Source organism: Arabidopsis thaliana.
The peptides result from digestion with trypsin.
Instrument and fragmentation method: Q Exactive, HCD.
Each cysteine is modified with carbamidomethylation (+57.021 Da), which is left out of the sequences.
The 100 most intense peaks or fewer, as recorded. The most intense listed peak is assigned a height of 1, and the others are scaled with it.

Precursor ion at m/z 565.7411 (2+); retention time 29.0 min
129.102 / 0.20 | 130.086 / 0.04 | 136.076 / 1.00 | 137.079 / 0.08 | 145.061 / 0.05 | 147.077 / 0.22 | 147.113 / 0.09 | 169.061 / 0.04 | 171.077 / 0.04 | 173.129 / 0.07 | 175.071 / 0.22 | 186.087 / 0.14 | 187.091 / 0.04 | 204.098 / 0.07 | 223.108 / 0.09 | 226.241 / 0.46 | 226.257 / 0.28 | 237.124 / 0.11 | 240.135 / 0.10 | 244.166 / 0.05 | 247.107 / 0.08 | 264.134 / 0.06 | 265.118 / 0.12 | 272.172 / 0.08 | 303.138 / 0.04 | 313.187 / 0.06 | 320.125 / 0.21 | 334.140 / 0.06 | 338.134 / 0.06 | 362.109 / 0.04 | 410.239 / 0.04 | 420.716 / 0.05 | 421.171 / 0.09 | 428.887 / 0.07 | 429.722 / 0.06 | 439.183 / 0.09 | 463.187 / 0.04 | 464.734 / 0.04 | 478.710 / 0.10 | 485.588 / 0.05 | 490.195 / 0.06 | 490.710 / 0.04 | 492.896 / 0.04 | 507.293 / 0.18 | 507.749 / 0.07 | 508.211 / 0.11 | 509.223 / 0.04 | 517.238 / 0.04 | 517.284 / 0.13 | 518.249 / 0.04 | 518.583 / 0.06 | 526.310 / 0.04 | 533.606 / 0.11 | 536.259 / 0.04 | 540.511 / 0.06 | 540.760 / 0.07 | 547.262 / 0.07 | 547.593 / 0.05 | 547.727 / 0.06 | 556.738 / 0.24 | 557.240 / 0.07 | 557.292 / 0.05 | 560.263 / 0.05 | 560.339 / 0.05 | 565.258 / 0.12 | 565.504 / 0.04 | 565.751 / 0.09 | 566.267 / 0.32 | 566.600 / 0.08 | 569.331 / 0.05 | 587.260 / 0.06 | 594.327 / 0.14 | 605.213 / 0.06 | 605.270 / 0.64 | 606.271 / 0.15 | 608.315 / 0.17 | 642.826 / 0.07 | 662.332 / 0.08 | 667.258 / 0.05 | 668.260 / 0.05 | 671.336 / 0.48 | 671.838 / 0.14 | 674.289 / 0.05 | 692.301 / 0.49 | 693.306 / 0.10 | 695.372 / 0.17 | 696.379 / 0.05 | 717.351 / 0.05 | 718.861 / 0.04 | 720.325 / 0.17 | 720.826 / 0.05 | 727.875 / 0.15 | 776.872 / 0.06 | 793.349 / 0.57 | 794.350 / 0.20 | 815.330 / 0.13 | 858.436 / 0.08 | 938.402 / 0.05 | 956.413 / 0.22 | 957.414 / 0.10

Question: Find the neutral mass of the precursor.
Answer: Evaluating 2 × (m/z − 1.00728) gives 1129.468 Da.

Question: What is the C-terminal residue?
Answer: Lysine, written K.

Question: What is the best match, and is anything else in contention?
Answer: SSYTSPPS[Phospho]PK
Estimated confidence: secure

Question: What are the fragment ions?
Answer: 136.08: immonium Y, 605.27: y5, 793.35: y7, 692.30: y6, 556.74: prec-H2O(2+), 956.41: y8, 175.07: b2, 147.08: a2, 320.13: b3-H2O, 129.10: y1-H2O, 794.35: y7 iso1, 507.29: y5-H3PO4, 695.37: y7-H3PO4, 720.33: b7, 606.27: y5 iso1, 594.33: y6-H3PO4, 265.12: int(YT), 237.12: int(YT-CO), 957.41: y8 iso1, 478.71: y8(2+), 693.31: y6 iso1, 439.18: b4, 421.17: b4-H2O, 147.11: y1, 858.44: y8-H3PO4, 137.08: immonium Y iso1, 247.11: int(YT-H2O), 557.24: prec-H2O(2+) iso1, 429.72: y8-H3PO4(2+), 587.26: y5-H2O, 313.19: y3-H3PO4, 338.13: b3, 244.17: y2, 674.29: y6-H2O, 696.38: y7-H3PO4 iso1, 938.40: y8-H2O, 410.24: y4-H3PO4, 130.09: y1-NH3, 362.11: int(PPS[Phospho]), 303.14: y5(2+)

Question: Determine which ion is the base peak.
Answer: Peak m/z 136.076 -> immonium Y: the immonium ion of tyrosine.